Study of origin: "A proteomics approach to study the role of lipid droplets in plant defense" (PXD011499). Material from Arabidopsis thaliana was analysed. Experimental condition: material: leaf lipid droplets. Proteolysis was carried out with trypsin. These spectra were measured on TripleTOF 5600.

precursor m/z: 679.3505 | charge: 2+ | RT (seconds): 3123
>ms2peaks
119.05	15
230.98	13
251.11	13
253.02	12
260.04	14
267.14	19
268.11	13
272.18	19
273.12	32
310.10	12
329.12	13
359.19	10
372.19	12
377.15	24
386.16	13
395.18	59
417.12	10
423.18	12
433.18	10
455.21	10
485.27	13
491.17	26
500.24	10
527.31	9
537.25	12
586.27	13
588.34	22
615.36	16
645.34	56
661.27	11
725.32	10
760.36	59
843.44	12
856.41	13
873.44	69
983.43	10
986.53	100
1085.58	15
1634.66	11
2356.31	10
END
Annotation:
y7	760.36
y8	873.44
y9	986.53
y10	1085.58
b3	273.12
b4	372.19
b5	485.27
y8-NH3	856.41
Interpretation: ASNVLLDGELNGR - strong
Theoretical neutral mass: 1356.6997 Da; Error: -9.8 ppm; Intensity explained: 37%; Measured neutral mass: 1356.686 Da; Order not fixed by the main ion series: A1-N3, D7-R13